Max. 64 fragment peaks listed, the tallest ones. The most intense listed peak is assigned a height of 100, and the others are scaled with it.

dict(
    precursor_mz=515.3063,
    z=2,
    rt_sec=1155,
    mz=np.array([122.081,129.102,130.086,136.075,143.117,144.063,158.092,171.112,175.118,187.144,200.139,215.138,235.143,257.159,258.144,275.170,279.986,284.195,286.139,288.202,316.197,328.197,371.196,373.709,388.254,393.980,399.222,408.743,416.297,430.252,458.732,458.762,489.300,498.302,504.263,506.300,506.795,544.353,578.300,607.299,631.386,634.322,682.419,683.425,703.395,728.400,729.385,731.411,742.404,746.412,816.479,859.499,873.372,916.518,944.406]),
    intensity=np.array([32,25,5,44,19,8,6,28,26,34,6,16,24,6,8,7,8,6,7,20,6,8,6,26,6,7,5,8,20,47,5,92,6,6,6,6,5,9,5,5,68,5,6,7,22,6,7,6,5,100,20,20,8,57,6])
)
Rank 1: LGLDSQKLR - near certain, 99%
Modifications: none
Chemical formula: C44H80N14O14
Calculated monoisotopic mass: 1028.5978 Da
Explained intensity: 62%
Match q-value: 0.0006
Order not fixed by the main ion series: none
Peak assignments:
ion	m/z
y1	175.118
y2	288.202
y3	416.297
y4	544.353
y5	631.386
y5^2	316.197
y6	746.412
y6^2	373.709
y7	859.499
y7^2	430.252
y8	916.518
y8^2	458.762
b2	171.112
b3	284.195
b4	399.222
b7	742.404
y1-NH3	158.092
y6-H2O	728.400
y6-NH3	729.385
a2	143.117
precursor-H2O^2	506.300
precursor-NH3^2	506.795
int. QK	257.159
int. GLD	286.139
Apparently also in the isolation window: YVQHETDALTIQK/3 at m/z 515.93, with y2 275.170, y3 388.254, y4 489.300, b7 873.372, b8 944.406

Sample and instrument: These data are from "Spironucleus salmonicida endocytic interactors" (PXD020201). Origin (species): Spironucleus salmonicida. Experimental condition: extract: native anti-HA co-immunoprecipitation eluate. The digest was prepared with trypsin. Instrument used: Orbitrap Fusion Lumos.